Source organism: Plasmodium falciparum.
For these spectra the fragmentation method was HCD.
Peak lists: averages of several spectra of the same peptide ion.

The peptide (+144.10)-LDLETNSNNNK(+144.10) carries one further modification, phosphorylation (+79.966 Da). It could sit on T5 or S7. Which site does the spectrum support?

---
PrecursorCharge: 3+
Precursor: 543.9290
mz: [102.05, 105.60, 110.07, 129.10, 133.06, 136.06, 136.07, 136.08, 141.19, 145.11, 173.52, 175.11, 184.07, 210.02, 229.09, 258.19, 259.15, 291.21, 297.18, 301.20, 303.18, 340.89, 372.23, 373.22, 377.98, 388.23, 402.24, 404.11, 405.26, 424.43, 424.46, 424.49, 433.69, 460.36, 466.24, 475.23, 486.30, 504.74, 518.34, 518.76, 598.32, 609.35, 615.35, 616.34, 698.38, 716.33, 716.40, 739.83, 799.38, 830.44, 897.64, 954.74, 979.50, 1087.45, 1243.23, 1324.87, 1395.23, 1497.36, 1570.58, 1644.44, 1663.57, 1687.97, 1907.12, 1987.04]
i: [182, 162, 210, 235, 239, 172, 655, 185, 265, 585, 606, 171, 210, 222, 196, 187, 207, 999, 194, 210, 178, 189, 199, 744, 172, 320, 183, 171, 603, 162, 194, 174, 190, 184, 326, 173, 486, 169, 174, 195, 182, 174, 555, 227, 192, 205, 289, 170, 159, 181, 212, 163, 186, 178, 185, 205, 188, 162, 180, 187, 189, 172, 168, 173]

Take b5 at 716.40 and b6 at 830.44: this evidence fits S7 and not T5. S7 is the site: (+144.10)-LDLETNS(+79.97)NNNK(+144.10).

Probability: 99%
Annotation: 102.05 imm E; 145.11 whole tag; 258.19 b1; 291.21 y1; 373.22 b2; 388.23 y2-17; 405.26 y2; 486.30 b3; 615.35 b4; 616.34 b4 M+1; 698.38 b5-18; 716.40 b5; 830.44 b6